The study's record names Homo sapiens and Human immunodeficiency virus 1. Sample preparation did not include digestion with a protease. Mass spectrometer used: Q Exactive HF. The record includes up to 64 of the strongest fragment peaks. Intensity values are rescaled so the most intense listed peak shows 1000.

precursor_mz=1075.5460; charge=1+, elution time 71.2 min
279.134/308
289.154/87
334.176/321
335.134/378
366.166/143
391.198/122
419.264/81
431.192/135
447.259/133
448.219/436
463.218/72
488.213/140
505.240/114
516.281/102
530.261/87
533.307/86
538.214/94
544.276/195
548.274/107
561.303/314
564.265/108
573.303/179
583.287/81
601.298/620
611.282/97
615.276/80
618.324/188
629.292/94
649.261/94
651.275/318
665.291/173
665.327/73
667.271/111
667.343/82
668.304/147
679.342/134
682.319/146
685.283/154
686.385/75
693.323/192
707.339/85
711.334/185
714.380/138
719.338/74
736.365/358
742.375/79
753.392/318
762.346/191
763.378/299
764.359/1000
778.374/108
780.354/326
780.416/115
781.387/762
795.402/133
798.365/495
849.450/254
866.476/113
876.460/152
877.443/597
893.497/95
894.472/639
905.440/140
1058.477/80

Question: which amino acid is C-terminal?
It is tyrosine (Y).

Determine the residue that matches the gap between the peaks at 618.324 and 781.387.
gap=163.063; residue=tyrosine (Y); residue mass=163.063

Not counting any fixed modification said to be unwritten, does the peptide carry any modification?
Negative.

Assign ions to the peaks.
629.292 = y5 | 742.375 = y6 +L | 905.440 = y7 +Y | 334.176 = b3 +VAY | 447.259 = b4 +L | 561.303 = b5 +N | 618.324 = b6 +G | 781.387 = b7 +Y | 894.472 = b8 +I | 544.276 = b5-NH3 | 601.298 = b6-NH3 | 763.378 = b7-H2O | 764.359 = b7-NH3 | 876.460 = b8-H2O | 877.443 = b8-NH3 | 419.264 = a4 | 533.307 = a5 | 753.392 = a7 | 866.476 = a8 | 335.134 = int. NGY | 391.198 = int. YLN | 448.219 = int. YLNG

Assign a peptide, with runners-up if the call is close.
VAYLNGYIY
Estimated probability: 99%

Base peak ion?
m/z 764.359: b7-NH3, the first 7 residues (VAYLNGY), charge 1+ after loss of ammonia.

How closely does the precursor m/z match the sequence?
The calculated m/z is 1075.5459, so the error is +0.1 ppm.

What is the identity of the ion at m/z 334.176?
The peak at m/z 334.176 is b3: the first 3 residues (VAY), charge 1+.

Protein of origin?
Kelch repeat and BTB domain-containing protein 6 (KBTBD6, Q86V97, Homo sapiens), residues 430 to 438; it is shared, with other genes numbering 1.